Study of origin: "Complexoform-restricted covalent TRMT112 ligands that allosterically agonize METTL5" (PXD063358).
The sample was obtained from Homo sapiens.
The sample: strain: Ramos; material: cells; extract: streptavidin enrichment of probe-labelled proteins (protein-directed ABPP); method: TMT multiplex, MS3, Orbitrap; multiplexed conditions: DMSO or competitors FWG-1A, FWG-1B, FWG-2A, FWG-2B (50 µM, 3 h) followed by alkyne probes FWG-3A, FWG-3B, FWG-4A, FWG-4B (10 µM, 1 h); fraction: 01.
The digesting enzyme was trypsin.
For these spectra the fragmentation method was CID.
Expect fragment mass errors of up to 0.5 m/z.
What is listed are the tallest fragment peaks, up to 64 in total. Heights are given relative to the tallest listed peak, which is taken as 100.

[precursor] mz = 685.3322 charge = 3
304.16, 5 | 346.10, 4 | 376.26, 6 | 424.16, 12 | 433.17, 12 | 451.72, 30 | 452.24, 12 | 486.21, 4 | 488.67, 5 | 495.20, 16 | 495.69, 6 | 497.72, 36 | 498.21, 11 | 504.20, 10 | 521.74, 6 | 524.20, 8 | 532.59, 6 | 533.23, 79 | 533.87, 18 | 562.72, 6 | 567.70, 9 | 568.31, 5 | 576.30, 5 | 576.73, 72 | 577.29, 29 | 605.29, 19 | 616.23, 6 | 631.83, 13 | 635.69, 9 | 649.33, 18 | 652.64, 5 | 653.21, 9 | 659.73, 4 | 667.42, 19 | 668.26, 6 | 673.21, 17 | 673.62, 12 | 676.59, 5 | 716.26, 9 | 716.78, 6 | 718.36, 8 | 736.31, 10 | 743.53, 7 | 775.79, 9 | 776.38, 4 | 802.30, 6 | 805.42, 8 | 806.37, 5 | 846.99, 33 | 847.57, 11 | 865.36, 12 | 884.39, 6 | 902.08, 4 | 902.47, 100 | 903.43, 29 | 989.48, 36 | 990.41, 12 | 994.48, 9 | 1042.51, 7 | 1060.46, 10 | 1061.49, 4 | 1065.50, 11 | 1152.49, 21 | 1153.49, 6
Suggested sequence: [+304.2071]-ASGESEEASPSLTAEER [0.99]
PTMs: a TMTpro tag on the N-terminus
Monoisotopic mass: 2052.9772 Da
Explained intensity: 67%
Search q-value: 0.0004
Source protein: Lysine-specific demethylase 6A (KDM6A, O15550)
Location: 30-46
Ions assigned:
- y8, 902.47
- b8++, 533.23
- b9++, 576.73
- b7++, 497.72
- y9, 989.48
- y8++, 451.72
- y8 isotope, 903.43
- b9, 1152.49
- y5, 605.29
- b4, 649.33
- y9++, 495.20
- b6, 865.36
- y9 isotope, 990.41
- y3, 433.17
- b8, 1065.50
- b5, 736.31
- y10, 1060.46
- y4, 504.20
- b9-H2O++, 567.70
- b7, 994.48
- b13++, 775.79
- y7, 805.42
- b8-H2O++, 524.20
- y10-H2O, 1042.51
- b9 isotope, 1153.49
- y8-H2O, 884.39
- b1, 376.26
- y10-H2O++, 521.74
- b10-H2O++, 616.23
- y7 isotope, 806.37
- y2, 304.16
- y10 isotope, 1061.49